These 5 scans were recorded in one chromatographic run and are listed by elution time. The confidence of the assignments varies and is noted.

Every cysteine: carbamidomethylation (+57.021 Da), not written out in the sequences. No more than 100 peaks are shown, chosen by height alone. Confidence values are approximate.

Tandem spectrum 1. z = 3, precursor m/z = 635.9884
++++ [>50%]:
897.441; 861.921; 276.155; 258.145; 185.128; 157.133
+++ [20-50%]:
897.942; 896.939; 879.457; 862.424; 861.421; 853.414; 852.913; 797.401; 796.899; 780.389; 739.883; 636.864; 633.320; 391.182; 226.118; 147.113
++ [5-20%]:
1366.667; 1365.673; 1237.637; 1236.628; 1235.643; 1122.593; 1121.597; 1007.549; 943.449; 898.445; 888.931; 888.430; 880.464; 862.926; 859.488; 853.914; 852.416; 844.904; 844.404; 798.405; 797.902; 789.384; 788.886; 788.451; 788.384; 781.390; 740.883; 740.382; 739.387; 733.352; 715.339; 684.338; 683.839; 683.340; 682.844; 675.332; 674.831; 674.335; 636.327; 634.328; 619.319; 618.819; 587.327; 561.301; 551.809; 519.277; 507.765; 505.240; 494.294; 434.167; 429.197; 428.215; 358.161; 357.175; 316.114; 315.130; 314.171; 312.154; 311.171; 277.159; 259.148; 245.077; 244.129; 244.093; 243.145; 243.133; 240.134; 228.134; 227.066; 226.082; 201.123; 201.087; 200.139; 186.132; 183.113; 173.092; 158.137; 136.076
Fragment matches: y1 (147.113), a2 (157.133), a2 isotope (158.137), int(AE-CO) (173.092), b2 (185.128), b2 isotope (186.132), int(NI-CO) (200.139), int(AE) (201.087), int(EN-H2O) (226.082), int(EN(deam)-H2O) (227.066), int(NI) (228.134), int(IE) (243.133), int(NK) (243.145), int(EN) (244.093), int(KD) (244.129), int(EN(deam)) (245.077), y2-H2O (258.145), y2-H2O isotope (259.148), y2 (276.155), y2 isotope (277.159), b3 (314.171), int(AEN) (315.130), int(ENI) (357.175), int(IEN(deam)) (358.161), y3 (391.182), b4 (428.215), int(FNKD) (505.240), y4 (519.277), y9++ (561.301), y10++ (618.819), y10++ isotope (619.319), y5 (633.320), y5 isotope (634.328), y11-H2O++ (674.335), y11-H2O++ isotope (674.831), y11-H2O++ 2nd isotope (675.332), y11++ (683.340), y11++ isotope (683.839), y11++ 2nd isotope (684.338), y12++ (739.883), y12++ isotope (740.382), y12++ 2nd isotope (740.883), y6 (780.389), y6 isotope (781.390), y13-NH3++ (788.384), y13-NH3++ isotope (788.886), y13-NH3++ 2nd isotope (789.384), y13++ (796.899), y13++ isotope (797.401), y13++ 2nd isotope (797.902), y13++ 3rd isotope (798.405), y14-H2O++ (852.416), y14-NH3++ (852.913), y14-NH3++ isotope (853.414), y14-NH3++ 2nd isotope (853.914), y14++ (861.421), y14++ isotope (861.921), y14++ 2nd isotope (862.424), y14++ 3rd isotope (862.926), y7 (879.457), y7 isotope (880.464), y15-NH3++ (888.430), y15-NH3++ isotope (888.931), y15++ (896.939), y15++ isotope (897.441), y15++ 2nd isotope (897.942), y15++ 3rd isotope (898.445), y8 (1007.549), y9 (1121.597), y9 isotope (1122.593), y10 (1236.628), y10 isotope (1237.637), y11 (1365.673), y11 isotope (1366.667)
Likeliest peptide: LAENIEN(deam)NKVFNKDEK
Estimated probability: 50%
Runners-up: LAEN(deam)IENNKVFNKDEK - 45%
The peaks do not settle the modification site.
Species: Acetivibrio thermocellus

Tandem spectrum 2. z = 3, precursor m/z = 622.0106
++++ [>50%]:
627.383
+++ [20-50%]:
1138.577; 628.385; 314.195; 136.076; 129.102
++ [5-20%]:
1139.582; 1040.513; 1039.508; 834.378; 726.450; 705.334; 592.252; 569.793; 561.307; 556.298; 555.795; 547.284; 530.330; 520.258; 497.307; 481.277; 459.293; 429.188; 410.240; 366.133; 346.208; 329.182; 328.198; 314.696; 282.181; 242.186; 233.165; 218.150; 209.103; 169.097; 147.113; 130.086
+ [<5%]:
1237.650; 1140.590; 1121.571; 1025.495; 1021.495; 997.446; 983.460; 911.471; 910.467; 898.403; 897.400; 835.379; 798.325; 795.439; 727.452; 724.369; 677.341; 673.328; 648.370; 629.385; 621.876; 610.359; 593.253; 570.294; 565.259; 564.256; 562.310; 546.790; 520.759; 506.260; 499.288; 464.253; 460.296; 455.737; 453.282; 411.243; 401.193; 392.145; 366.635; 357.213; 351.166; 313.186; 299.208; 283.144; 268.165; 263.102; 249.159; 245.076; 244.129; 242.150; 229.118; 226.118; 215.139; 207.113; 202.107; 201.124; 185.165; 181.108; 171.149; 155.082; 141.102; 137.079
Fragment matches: y1-H2O (129.102), y1-NH3 (130.086), imm Y (136.076), imm Y isotope (137.079), int(PA-CO) (141.102), y1 (147.113), int(PA) (169.097), y2-NH3 (201.124), y2 (218.150), int(EV) (229.118), int(LQ) (242.150), b2 (242.186), int(KD) (244.129), int(N(deam)E) (245.076), int(FN(deam)) (263.102), int(VPA) (268.165), int(PAL) (282.181), int(ALQ) (313.186), y6++ (314.195), y6++ isotope (314.696), y3-H2O (328.198), y3-NH3 (329.182), y3 (346.208), b3 (357.213), int(FN(deam)E) (392.145), int(PALQ) (410.240), int(PALQ) isotope (411.243), b7++ (455.737), y4 (459.293), y4 isotope (460.296), int(PALQA) (481.277), b8++ (520.258), b8++ isotope (520.759), y5 (530.330), b9++ (569.793), b9++ isotope (570.294), y6-NH3 (610.359), y6 (627.383), y6 isotope (628.385), y6 2nd isotope (629.385), b5 (648.370), y7 (726.450), y7 isotope (727.452), b6 (795.439), b7 (910.467), b7 isotope (911.471), b8-H2O (1021.495), b8 (1039.508), b8 isotope (1040.513), b9 (1138.577), b9 isotope (1139.582), b9 2nd isotope (1140.590), b10 (1237.650)
Likeliest peptide: LKDKYFN(deam)EVVPALQAK
Estimated probability: 99%
Runners-up: none found
Monoisotopic mass: 1863.0142 Da
Species: Acetivibrio thermocellus

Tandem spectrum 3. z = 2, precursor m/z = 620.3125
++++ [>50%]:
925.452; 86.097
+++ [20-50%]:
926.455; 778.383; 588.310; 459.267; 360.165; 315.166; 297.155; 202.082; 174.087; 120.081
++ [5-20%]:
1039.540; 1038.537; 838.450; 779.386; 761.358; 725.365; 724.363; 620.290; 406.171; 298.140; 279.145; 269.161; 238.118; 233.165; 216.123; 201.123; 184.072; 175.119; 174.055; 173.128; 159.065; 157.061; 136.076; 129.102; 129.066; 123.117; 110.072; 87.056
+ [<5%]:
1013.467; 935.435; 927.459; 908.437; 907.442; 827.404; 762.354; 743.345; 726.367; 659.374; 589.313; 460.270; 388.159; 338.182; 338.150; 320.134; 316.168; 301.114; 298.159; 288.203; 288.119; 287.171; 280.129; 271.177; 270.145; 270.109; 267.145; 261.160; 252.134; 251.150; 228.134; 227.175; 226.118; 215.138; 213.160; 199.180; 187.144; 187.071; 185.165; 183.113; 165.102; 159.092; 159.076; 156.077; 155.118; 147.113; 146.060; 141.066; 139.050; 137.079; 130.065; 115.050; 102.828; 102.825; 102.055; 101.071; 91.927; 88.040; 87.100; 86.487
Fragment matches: imm L/I (86.097), a1 (87.056), imm L/I isotope (87.100), imm E (102.055), imm F (120.081), int(EG-CO) (159.076), imm W (159.092), int(SI-CO) (173.128), a2 (174.087), y1 (175.119), int(SI-H2O) (183.113), b2-H2O (184.072), int(EG) (187.071), int(SI) (201.123), b2 (202.082), int(NI) (228.134), int(IF-CO) (233.165), int(IF) (261.160), y2-NH3 (271.177), a3 (287.171), y2 (288.203), b3-H2O (297.155), b3-NH3 (298.140), b3-H2O isotope (298.159), int(EGN) (301.114), b3 (315.166), b3 isotope (316.168), int(FW(kyn)) (338.150), y4 (459.267), y4 isotope (460.270), y5 (588.310), y5 isotope (589.313), y6-NH3 (761.358), y6 (778.383), y6 isotope (779.386), y7-H2O (907.442), y7 (925.452), y7 isotope (926.455), y7 2nd isotope (927.459), y8 (1038.537), y8 isotope (1039.540)
Likeliest peptide: NSIFW(kyn)EGNIR
Estimated probability: 90%
Runners-up: none found
Monoisotopic mass: 1238.6044 Da
Species: Acetivibrio thermocellus

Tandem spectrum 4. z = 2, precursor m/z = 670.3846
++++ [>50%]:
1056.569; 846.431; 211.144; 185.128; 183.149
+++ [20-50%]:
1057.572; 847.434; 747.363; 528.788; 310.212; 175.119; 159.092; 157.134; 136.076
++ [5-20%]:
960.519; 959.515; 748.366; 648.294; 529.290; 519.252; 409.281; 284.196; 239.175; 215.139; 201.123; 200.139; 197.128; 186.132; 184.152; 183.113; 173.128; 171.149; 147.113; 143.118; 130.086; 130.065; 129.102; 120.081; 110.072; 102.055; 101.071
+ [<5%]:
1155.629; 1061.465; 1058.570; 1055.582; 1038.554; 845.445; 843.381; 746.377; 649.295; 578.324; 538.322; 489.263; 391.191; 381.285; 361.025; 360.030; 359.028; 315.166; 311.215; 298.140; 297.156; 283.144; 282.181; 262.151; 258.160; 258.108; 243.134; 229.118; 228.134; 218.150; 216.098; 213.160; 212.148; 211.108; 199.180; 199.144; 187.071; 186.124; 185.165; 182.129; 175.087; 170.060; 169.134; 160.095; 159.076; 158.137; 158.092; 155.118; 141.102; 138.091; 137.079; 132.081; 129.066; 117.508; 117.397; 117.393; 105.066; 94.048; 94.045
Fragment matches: imm Q (101.071), imm E (102.055), a2 (157.134), y1-NH3 (158.092), a2 isotope (158.137), int(VP-CO) (169.134), int(VV-CO) (171.149), y1 (175.119), int(PI-CO) (183.149), int(PI-CO) isotope (184.152), b2 (185.128), int(LV-CO) (185.165), b2 isotope (186.132), int(VP) (197.128), int(VV) (199.144), int(VE-CO) (201.123), int(VE-H2O) (211.108), int(PI) (211.144), int(PI) isotope (212.148), int(LV) (213.160), int(VE) (229.118), int(EQ) (258.108), b3 (284.196), int(LVP) (310.212), int(LVP) isotope (311.215), y3 (391.191), int(VPIV) (409.281), y4 (519.252), y9++ (528.788), y9++ isotope (529.290), int(PIVVE) (538.322), y10++ (578.324), y5 (648.294), y5 isotope (649.295), y6 (747.363), y6 isotope (748.366), y7 (846.431), y7 isotope (847.434), y8 (959.515), y8 isotope (960.519), y9-H2O (1038.554), y9 (1056.569), y9 isotope (1057.572), y9 2nd isotope (1058.570), y10 (1155.629)
Likeliest peptide: ALVPIVVEQTN(deam)R
Estimated probability: 95%
Runners-up: none found
Monoisotopic mass: 1338.7507 Da
Species: Tepidimicrobium xylanilyticum

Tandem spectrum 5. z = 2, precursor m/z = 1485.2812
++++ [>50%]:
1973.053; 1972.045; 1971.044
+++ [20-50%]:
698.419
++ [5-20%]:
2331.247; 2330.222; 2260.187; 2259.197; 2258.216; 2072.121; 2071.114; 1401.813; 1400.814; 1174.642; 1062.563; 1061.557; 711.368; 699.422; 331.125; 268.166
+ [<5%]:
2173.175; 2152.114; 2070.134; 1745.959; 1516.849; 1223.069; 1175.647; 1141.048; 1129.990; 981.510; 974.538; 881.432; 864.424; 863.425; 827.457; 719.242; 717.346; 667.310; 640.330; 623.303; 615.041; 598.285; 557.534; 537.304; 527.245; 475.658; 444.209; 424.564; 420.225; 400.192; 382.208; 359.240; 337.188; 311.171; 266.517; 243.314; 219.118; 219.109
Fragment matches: int(PVA) (268.166), int(NPV) (311.171), int(SEN) (331.125), y3 (359.240), int(NPVA) (382.208), b4 (444.209), b6-NH3 (623.303), b6 (640.330), y6 (698.419), y6 isotope (699.422), b7 (711.368), y7 (827.457), b9-H2O (881.432), y8 (974.538), y9 (1061.557), y9 isotope (1062.563), y10 (1174.642), y10 isotope (1175.647), y12 (1400.814), y12 isotope (1401.813), y18 (1971.044), y18 isotope (1972.045), y18 2nd isotope (1973.053)
Likeliest peptide: ISENPVASTVPEGTADLLLSFEPLEAIR as its M+1 isotope
Estimated probability: 90%
Runners-up: none found
Monoisotopic mass: 2967.5441 Da
Species: Coprothermobacter proteolyticus

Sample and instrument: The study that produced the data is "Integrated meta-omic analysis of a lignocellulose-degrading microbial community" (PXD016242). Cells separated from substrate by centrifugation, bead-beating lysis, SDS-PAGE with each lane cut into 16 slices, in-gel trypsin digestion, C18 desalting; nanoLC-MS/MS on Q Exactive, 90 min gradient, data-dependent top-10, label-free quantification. Sample details: organism: SEM1b microbial consortium (Ruminiclostridium thermocellum, Coprothermobacter proteolyticus, Methanothermobacter thermautotrophicus and others); material: cells from culture; medium: spruce cellulose medium; time: 13 h. The digesting enzyme was trypsin. Measured on Q Exactive (HCD).